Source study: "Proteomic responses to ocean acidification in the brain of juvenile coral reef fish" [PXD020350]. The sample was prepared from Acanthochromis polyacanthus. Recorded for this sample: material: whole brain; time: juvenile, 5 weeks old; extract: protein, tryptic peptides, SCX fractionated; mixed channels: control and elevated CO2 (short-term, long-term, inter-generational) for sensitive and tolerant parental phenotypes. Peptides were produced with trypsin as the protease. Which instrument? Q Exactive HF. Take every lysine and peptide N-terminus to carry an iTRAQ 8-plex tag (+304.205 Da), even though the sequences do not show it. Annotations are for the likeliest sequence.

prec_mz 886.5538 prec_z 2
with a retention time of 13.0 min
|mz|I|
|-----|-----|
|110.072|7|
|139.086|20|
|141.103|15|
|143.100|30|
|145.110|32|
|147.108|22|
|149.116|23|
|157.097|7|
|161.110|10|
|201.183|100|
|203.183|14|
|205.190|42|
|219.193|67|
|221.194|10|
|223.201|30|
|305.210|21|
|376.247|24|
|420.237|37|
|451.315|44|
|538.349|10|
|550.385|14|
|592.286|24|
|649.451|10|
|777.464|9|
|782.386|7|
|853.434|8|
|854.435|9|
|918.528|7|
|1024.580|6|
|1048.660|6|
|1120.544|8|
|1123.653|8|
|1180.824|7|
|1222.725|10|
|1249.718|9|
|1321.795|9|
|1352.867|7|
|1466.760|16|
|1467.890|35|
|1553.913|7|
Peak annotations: y1 +K 451.315, y2 +V 550.385, y3 +V 649.451, y5 +KV 1180.824, y7 +GD 1352.867, b1 +D 420.237, b3 +GD 592.286, b4 +K 1024.580, b5 +V 1123.653, b6 +V 1222.725, b7 +V 1321.795, tag ion 305.210
Proposed sequence: DGDKVVVK [secure, 99%]
PTMs: only the fixed ones
Molecular formula: C58[13C]21H138N19[15N]3O22
Theoretical neutral mass: 1771.0972 Da
Share of listed intensity explained: 25%
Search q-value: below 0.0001
Protein's organism: Acanthochromis polyacanthus
Order taken from the database: G2-D3